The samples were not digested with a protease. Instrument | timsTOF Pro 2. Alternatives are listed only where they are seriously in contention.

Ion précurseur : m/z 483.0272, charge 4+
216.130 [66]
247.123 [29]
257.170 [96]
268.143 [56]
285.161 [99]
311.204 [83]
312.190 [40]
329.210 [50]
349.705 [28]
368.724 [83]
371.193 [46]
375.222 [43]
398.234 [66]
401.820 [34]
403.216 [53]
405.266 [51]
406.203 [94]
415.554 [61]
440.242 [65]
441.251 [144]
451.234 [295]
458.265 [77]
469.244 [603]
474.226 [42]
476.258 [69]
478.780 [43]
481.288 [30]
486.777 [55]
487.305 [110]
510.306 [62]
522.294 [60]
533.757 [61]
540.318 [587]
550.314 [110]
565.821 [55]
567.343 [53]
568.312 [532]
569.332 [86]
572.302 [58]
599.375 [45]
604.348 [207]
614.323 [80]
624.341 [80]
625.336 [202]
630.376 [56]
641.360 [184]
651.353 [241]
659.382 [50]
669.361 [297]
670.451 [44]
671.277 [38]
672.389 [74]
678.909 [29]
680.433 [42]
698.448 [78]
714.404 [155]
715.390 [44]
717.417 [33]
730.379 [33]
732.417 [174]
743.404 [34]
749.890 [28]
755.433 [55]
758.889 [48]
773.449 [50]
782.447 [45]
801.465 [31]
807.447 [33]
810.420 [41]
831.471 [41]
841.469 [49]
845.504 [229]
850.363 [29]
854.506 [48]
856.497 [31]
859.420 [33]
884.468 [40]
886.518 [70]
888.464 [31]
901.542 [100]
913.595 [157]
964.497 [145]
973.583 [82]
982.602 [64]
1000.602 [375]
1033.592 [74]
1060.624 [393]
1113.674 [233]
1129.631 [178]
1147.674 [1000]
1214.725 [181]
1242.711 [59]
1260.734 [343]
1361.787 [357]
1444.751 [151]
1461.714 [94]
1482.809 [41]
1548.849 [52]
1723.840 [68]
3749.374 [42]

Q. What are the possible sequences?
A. RQPSVTISSKIQKTKVE (confident, 99%)

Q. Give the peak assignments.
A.
  216.130 int. SK
  247.123 y2
  257.170 a2
  268.143 b2-NH3
  285.161 b2
  311.204 int. SKI-H2O
  329.210 int. SKI
  375.222 y3
  441.251 a4
  451.234 b4-H2O
  458.265 y4-H2O
  469.244 b4
  476.258 y4
  478.780 p-NH3 4+
  487.305 y8 2+
  522.294 y9-NH3 2+
  540.318 a5
  550.314 b5-H2O
  565.821 y10-NH3 2+
  568.312 b5
  604.348 y5
  641.360 a6
  651.353 b6-H2O
  669.361 b6
  672.389 y12-H2O 2+
  714.404 y6-H2O
  715.390 y6-NH3
  732.417 y6
  782.447 b7
  845.504 y7
  973.583 y8
  1060.624 y9
  1129.631 y10-H2O
  1147.674 y10
  1242.711 y11-H2O
  1260.734 y11
  1361.787 y12

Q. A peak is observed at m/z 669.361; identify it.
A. The m/z 669.361 peak is b6, meaning the first 6 residues (RQPSVT), charge 1+.